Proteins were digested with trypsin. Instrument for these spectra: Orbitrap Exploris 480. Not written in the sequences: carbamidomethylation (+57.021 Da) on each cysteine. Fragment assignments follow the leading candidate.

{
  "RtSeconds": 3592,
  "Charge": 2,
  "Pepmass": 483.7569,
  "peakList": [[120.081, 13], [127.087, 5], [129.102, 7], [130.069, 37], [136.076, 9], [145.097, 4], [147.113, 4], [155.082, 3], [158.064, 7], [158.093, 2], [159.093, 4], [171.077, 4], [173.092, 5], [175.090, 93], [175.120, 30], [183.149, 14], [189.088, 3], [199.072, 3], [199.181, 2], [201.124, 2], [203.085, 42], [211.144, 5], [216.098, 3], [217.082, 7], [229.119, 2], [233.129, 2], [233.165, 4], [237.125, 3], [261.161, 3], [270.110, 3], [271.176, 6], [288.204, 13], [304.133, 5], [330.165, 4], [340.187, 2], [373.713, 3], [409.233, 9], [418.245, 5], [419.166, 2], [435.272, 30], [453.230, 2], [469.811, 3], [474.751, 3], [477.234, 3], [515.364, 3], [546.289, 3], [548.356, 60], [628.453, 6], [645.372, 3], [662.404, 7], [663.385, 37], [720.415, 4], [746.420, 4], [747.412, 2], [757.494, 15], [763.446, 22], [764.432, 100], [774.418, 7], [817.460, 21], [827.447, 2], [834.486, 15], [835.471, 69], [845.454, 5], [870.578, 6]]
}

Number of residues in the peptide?
It has 8 residues.

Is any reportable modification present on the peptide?
Modified: yes (deamidation on N4).

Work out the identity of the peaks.
120.081 Imm-F
145.097 internal AT-CO
155.082 internal AT-H2O
158.093 y1-NH3
173.092 internal AT
175.090 a2
175.120 y1
189.088 internal TN(deam)-CO
199.072 internal TN(deam)-H2O
201.124 internal N(deam)L-CO
203.085 b2
217.082 internal TN(deam)
229.119 internal N(deam)L
233.165 internal LF-CO
261.161 internal LF
271.176 y2-NH3
288.204 y2
304.133 b3
330.165 internal TN(deam)L
373.713 y6-H2O^2
409.233 y7-H2O^2
435.272 y3
474.751 prec-H2O^2
477.234 internal TN(deam)LF
548.356 y4
663.385 y5
746.420 y6-H2O
747.412 y6-NH3
764.432 y6
817.460 y7-H2O
835.471 y7

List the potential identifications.
1. MATN(deam)LFIR	0.99

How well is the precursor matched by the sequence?
The m/z calculates to 483.7575, so the error is -1.2 ppm.

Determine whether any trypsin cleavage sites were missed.
None were missed.